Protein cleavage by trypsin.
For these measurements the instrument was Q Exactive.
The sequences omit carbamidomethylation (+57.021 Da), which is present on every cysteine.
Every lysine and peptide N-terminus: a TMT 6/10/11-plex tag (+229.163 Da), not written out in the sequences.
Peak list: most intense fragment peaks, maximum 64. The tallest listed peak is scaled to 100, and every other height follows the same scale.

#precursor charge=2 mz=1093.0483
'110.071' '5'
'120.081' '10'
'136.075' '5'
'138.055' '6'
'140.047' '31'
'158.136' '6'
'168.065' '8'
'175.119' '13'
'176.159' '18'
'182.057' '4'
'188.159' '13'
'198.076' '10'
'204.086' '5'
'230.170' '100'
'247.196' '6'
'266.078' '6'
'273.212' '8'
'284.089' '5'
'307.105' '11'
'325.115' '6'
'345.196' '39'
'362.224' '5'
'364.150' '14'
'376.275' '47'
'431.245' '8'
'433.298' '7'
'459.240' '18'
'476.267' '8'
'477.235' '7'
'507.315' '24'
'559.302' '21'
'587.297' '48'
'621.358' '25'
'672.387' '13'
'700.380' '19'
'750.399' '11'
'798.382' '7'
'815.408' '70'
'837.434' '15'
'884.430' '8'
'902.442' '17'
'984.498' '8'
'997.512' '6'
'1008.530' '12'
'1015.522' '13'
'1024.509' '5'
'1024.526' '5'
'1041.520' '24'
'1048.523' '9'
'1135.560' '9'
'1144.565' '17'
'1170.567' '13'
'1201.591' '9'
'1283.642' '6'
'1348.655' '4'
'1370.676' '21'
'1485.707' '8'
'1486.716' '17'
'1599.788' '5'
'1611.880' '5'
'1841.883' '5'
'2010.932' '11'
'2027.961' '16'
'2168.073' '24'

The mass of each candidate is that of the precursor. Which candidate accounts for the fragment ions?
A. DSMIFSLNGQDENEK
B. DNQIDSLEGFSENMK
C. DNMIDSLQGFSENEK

(B)

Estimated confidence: secure
Annotation: 120.081 [immonium F], 230.170 [cleaved tag], 345.196 [b1+], 364.150 [internal FSE], 376.275 [y1+], 431.245 [a2+], 459.240 [b2+], 507.315 [y2+], 559.302 [a3+], 587.297 [b3+], 621.358 [y3+], 672.387 [a4+], 700.380 [b4+], 750.399 [y4+], 798.382 [b5-NH3+], 815.408 [b5+], 837.434 [y5+], 884.430 [b6-H2O+], 902.442 [b6+], 984.498 [y6+], 997.512 [b7-H2O+], 1015.522 [b7+], 1041.520 [y7+], 1144.565 [b8+], 1170.567 [y8+], 1201.591 [b9+], 1283.642 [y9+], 1348.655 [b10+], 1370.676 [y10+], 1485.707 [y11+]